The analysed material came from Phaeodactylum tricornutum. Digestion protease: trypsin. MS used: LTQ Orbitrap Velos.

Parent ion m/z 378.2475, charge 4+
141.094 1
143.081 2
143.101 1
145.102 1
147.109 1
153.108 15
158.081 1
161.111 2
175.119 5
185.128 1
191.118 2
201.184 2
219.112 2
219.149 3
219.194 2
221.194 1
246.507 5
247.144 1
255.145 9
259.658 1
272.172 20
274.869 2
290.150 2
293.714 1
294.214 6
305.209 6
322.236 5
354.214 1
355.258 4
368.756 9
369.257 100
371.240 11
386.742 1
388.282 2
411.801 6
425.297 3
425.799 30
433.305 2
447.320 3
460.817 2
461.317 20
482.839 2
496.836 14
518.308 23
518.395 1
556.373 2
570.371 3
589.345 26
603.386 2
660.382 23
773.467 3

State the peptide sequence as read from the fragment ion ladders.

The precursor ion (m/z 378.2475, charge 4+) has a neutral mass of 1508.961 Da.

The y ladder begins at 19.018 (water plus a proton) and is read from the C-terminus:
y1 175.119: +156.101 = R
y2 272.172: +97.053 = P
y3 371.240: +99.068 = V
y4 518.308: +147.068 = F
y5 589.345: +71.037 = A
y6 660.382: +71.037 = A
y7 773.467: +113.085 = L/I
Delta mass, final y ion to intact peptide (MH+): 736.50 = K(+304.21) with the terminal +304.21

So the match is [+304.2054]-K[+304.2054]IAAFVPR, and its mass works out to 1508.965 Da. Caveat: nothing in these steps tells L from I.

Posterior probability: 0.99
Peak annotations: [(143.081, "internal AA"), (175.119, "y_1"), (185.128, "internal IA"), (191.118, "internal AF-CO"), (219.112, "internal AF"), (219.149, "internal FV-CO"), (247.144, "internal FV"), (255.145, "y_2-NH3"), (259.658, "y_4^2+"), (272.172, "y_2"), (290.150, "internal AAF"), (354.214, "y_3-NH3"), (369.257, "b_1^2+"), (371.240, "y_3"), (425.799, "b_2^2+"), (461.317, "b_3^2+"), (496.836, "b_4^2+"), (518.308, "y_4"), (570.371, "b_5^2+"), (589.345, "y_5"), (660.382, "y_6"), (773.467, "y_7")]